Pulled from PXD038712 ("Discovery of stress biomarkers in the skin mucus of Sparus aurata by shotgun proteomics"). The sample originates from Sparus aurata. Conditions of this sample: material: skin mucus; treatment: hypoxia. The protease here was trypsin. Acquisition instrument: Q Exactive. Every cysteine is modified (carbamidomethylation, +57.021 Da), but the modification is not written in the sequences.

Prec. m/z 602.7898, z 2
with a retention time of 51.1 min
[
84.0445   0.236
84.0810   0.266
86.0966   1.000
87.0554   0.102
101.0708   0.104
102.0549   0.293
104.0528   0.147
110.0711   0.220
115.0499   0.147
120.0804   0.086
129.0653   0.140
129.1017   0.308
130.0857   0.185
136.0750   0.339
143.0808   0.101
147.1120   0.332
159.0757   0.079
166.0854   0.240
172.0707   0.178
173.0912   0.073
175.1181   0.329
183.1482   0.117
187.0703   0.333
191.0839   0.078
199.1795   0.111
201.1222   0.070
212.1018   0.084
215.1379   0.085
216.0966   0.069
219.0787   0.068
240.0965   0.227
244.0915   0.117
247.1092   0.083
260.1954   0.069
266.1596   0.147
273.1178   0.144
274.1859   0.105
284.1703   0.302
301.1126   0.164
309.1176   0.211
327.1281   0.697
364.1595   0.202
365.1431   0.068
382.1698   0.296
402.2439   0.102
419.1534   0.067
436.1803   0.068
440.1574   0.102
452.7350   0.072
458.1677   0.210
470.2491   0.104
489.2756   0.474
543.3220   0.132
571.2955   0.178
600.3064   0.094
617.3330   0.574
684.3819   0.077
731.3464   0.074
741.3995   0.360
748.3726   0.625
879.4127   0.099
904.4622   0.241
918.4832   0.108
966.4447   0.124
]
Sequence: GGGEYGLTWHK (confidence 99%)
PTMs: none; Error: -1.8 ppm; Bonds covered: 9 of 10; Protein's organism: Sparus aurata; Measured neutral mass: 1203.565 Da
Marked peaks: immonium E-H2O 84.0445 | immonium K-NH3 84.0810 | immonium L/I 86.0966 | a2 87.0554 | immonium E 102.0549 | immonium H 110.0711 | b2 115.0499 | y1-H2O 129.1017 | y1-NH3 130.0857 | immonium Y 136.0750 | y1 147.1120 | b3 172.0707 | int. GGE 244.0915 | y2-H2O 266.1596 | a4 273.1178 | y2 284.1703 | b4 301.1126 | y7++ 452.7350 | y3 470.2491 | y4 571.2955 | y5 684.3819 | y6 741.3995 | y7 904.4622